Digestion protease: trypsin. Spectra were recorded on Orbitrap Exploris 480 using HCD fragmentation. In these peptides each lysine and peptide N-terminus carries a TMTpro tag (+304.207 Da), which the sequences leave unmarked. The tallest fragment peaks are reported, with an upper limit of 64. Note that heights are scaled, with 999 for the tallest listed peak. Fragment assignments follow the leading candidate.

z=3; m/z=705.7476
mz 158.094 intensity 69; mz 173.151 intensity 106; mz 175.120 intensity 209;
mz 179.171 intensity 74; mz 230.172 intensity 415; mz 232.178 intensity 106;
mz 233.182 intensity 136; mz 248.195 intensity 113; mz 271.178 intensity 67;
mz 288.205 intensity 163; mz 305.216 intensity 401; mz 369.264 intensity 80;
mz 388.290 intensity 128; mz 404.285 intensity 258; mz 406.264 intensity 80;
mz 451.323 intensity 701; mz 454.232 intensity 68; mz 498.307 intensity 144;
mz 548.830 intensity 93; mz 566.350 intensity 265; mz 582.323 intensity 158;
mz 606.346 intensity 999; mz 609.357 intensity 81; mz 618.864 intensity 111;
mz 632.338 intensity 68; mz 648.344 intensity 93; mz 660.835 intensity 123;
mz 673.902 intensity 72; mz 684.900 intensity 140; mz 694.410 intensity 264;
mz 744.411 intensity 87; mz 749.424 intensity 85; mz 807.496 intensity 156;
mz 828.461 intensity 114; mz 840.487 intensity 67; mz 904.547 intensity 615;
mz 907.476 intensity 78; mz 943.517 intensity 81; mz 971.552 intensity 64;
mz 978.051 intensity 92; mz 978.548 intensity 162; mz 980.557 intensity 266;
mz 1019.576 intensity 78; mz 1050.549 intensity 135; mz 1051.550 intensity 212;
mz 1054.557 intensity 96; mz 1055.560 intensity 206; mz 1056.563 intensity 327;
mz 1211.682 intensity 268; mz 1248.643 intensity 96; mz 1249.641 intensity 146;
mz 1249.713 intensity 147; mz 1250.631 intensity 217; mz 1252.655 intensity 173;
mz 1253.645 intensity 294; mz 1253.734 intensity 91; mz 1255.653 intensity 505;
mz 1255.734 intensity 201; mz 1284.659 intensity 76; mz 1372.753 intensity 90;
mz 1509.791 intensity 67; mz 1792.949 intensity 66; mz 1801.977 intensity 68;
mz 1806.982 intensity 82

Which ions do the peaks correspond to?
y1 +K 451.323
y2 +D 566.350
y3 +Q 694.410
y4 +L 807.496
y5 +P 904.547
y6 +D 1019.576
b1(2+) +K 369.264
b3(2+) +EE 498.307
b4(2+) +T 548.830
b5 +D 1211.682
b5(2+) 606.346
int. DPLQ 454.232
cleaved tag 305.216

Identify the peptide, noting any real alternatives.
KEETDPLQDK (very high, 99%)

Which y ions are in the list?
y1, y2, y3, y4, y5 and y6.

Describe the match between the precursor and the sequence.
Calculated m/z: 705.7420; error: +8.0 ppm.